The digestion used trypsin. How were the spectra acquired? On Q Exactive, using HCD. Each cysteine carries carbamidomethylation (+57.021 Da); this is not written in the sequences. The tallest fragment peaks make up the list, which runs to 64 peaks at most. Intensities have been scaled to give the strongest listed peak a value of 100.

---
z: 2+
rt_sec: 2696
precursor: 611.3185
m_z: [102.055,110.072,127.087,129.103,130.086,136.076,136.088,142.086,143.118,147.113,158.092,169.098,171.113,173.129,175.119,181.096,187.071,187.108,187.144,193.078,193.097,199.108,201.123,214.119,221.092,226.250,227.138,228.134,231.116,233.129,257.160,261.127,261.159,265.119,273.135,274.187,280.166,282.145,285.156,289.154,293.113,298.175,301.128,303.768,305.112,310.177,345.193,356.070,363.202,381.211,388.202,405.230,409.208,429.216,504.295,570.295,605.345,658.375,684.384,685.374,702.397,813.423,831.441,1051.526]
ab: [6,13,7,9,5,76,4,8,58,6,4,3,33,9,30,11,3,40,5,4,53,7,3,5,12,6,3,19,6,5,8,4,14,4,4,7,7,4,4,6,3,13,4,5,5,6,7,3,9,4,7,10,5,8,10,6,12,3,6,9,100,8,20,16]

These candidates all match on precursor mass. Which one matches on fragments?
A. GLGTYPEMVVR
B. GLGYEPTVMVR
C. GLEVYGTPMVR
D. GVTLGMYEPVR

B
Counting the matched b and y ions gives 6 for A, 10 for B, 5 for C and 2 for D.

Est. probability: 99%
Peak assignments: imm E (102.055), imm Y (136.076), a2 (143.118), y1-NH3 (158.092), b2 (171.113), internal TV-CO (173.129), y1 (175.119), internal PT-H2O (181.096), internal GY-CO (193.097), internal PT (199.108), internal TV (201.123), internal GY (221.092), b3 (228.134), internal VM (231.116), y2-NH3 (257.160), internal YE-CO (265.119), y2 (274.187), internal PTV-H2O (280.166), internal YE (293.113), internal PTV (298.175), y3-NH3 (388.202), y3 (405.230), internal PTVM (429.216), y4 (504.295), y5 (605.345), y6-H2O (684.384), y6-NH3 (685.374), y6 (702.397), y7-H2O (813.423), y7 (831.441), y9 (1051.526)